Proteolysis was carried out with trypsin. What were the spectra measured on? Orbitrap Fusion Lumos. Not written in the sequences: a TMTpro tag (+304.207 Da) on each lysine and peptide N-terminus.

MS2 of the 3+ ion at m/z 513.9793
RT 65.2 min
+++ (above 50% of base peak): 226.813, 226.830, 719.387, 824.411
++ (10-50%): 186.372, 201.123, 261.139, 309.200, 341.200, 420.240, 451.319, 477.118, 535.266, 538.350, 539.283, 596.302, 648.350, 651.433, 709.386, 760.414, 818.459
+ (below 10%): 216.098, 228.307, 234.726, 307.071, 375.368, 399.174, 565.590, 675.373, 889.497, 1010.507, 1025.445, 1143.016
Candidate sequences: {"N[+0.9840]DIAVAISK": 0.99}
Modifications: deamidation on N1
Calculated mass: 1538.9165 Da
Error: -0.3 ppm
Bond coverage: 8 of 8
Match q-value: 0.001
Species: Bdellovibrio bacteriovorus
Annotation: 420.240 is b1, 451.319 is y1, 535.266 is b2, 538.350 is y2, 648.350 is b3, 651.433 is y3, 719.387 is b4, 818.459 is b5, 889.497 is b6